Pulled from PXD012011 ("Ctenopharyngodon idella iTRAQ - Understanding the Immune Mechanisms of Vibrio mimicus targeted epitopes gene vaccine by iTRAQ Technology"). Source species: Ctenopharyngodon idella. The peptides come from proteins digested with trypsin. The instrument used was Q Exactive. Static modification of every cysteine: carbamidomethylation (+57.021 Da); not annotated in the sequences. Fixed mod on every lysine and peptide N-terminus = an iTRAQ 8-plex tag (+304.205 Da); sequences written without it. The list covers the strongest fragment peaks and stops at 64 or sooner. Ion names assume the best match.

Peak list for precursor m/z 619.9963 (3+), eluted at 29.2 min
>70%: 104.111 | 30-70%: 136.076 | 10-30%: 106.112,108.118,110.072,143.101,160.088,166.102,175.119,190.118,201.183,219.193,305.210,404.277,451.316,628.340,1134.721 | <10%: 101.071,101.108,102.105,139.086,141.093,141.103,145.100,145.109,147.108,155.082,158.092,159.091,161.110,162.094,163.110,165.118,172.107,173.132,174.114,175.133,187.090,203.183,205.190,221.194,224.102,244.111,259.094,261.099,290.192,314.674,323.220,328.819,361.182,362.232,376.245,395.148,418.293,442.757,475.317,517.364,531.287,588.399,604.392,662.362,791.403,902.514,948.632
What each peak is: 175.119 = y1 +R, 361.182 = y3 +AD, 531.287 = y5 +GI, 628.340 = y6 +P, 314.674 = y6^2+, 791.403 = y7 +Y, 404.277 = b1 +V, 517.364 = b2 +L, 604.392 = b3 +S, 158.092 = y1-NH3, 136.076 = immonium Y, 305.210 = intact tag
Sequences that fit:
#1 VLSGGTTM[Oxidation]YPGIADR, 99%
Modifications: oxidation on M8; Formula: C73[13C]7H132N21[15N]O26S; Monoisotopic mass: 1856.9609 Da; Mass error: +3.3 ppm; Cleavages seen: 8 of 14; Observed mass: 1856.967 Da